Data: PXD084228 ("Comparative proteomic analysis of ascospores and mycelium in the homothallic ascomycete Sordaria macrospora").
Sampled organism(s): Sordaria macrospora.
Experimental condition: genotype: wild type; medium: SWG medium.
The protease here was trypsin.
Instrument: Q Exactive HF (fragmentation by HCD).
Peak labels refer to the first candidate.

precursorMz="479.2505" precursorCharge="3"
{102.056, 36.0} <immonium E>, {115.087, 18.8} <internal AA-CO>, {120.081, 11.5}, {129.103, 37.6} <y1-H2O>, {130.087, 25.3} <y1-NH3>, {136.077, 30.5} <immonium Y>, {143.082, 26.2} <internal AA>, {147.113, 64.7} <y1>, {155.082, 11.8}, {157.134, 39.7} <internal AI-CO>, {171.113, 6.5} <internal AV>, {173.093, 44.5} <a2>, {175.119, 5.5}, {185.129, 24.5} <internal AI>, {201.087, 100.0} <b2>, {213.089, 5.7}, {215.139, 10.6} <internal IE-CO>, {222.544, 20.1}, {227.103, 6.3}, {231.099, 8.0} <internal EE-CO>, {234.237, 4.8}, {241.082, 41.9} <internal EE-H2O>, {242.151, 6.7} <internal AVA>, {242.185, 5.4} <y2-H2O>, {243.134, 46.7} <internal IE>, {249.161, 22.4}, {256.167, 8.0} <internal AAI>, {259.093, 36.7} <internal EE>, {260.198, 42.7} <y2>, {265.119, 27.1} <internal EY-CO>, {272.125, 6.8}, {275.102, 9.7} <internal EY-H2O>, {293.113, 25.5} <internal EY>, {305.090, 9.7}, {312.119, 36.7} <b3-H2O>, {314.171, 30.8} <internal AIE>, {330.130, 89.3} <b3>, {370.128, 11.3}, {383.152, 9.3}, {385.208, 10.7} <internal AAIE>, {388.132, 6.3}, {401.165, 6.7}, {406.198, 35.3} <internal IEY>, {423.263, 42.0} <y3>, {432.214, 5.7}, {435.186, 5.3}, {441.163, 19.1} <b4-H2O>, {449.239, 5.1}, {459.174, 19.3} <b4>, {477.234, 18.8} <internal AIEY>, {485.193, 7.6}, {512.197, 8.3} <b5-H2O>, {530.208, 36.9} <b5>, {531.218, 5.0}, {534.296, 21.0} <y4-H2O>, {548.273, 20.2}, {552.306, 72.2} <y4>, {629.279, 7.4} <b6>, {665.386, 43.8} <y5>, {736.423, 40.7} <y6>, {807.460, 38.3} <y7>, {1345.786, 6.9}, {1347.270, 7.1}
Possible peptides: {"AEEEAVAAIEYIK": 0.99}
PTMs: none; Precursor error: +3.8 ppm; Cleavages seen: 11 of 12; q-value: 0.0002; Protein: Dihydrolipoyl dehydrogenase (SMACR_08297, A0A8S8ZJB7); Location: 362-374; Observed mass: 1434.730 Da